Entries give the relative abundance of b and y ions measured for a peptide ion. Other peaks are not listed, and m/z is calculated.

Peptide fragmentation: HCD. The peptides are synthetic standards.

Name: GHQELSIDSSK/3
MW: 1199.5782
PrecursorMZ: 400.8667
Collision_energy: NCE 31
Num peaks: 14
147.113 20 y1
195.088 38 b2
226.598 2 b4^2+
234.145 29 y2
275.148 4 y5^2+
321.177 49 y3
323.146 34 b3
326.656 5 b6^2+
436.204 100 y4
452.189 81 b4
549.288 36 y5
565.273 18 b5
636.320 58 y6
652.305 18 b6

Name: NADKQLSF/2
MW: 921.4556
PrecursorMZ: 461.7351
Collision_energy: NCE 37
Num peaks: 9
166.086 100 y1
186.087 18 b2
253.118 39 y2
301.114 5 b3
429.209 8 b4
557.268 18 b5
670.352 9 b6
737.383 7 y6
757.384 4 b7

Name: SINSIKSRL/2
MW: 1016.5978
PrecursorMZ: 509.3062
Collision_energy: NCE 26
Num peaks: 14
201.123 29 b2
288.203 2 y2
315.166 13 b3
352.227 5 y6^2+
375.235 17 y3
402.198 15 b4
409.248 100 y7^2+
443.759 17 b8^2+
465.790 11 y8^2+
503.330 57 y4
515.282 3 b5
616.414 23 y5
703.446 37 y6
817.489 90 y7

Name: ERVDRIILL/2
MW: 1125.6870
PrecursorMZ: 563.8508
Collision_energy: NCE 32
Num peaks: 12
132.102 6 y1
245.186 21 y2
286.151 11 b2
328.677 14 b5^2+
385.219 11 b3
441.761 23 b7^2+
498.303 29 b8^2+
499.329 100 y8^2+
500.246 20 b4
627.455 23 y5
742.482 5 y6
841.551 20 y7

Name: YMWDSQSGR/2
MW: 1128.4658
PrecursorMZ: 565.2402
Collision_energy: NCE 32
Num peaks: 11
175.119 2 y1
232.140 2 y2
295.111 11 b2
319.172 5 y3
418.188 3 y7^2+
447.231 5 y4
483.709 2 y8^2+
534.263 36 y5
649.290 44 y6
835.369 100 y7
966.410 12 y8

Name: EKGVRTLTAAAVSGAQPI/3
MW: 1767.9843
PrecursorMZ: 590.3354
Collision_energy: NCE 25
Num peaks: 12
132.102 2 y1
229.155 100 y2
357.213 1 y3
514.298 3 b10^2+
599.351 10 b12^2+
642.867 5 b13^2+
671.383 8 b6
706.896 13 b15^2+
770.926 24 b16^2+
1027.589 1 b10
1098.627 3 b11
1197.695 3 b12

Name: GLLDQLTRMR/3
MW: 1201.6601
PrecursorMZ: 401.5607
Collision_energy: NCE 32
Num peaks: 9
171.113 10 b2
175.119 29 y1
231.634 1 y3^2+
282.158 2 y4^2+
306.159 5 y2
402.729 59 y6^2+
460.243 53 y7^2+
516.785 100 y8^2+
676.392 2 y5

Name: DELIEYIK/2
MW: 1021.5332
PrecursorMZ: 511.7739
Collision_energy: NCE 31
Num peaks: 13
147.113 74 y1
245.077 100 b2
260.197 16 y2
333.197 13 y5^2+
358.161 17 b3
389.739 2 y6^2+
423.260 21 y3
454.260 4 y7^2+
471.245 2 b4
552.303 40 y4
665.387 53 y5
778.471 51 y6
907.513 5 y7

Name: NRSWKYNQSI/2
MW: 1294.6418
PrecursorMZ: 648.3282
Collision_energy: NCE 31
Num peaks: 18
132.102 17 y1
219.134 25 y2
271.151 33 b2
347.193 17 y3
358.183 25 b3
418.214 8 b6^2+
461.235 17 y4
475.236 33 b7^2+
539.265 33 b8^2+
544.263 92 b4
582.781 58 b9^2+
624.299 8 y5
672.358 100 b5
752.394 8 y6
835.421 58 b6
949.464 58 b7
1025.505 17 y8
1077.522 17 b8

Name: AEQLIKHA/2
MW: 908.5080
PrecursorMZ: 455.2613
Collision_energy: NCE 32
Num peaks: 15
201.087 55 b2
227.114 100 y2
234.650 1 y4^2+
291.192 2 y5^2+
329.146 40 b3
355.209 43 y3
410.737 34 b7^2+
419.743 18 y7^2+
442.230 10 b4
468.293 34 y4
555.314 3 b5
581.377 39 y5
709.436 23 y6
820.468 4 b7
838.478 4 y7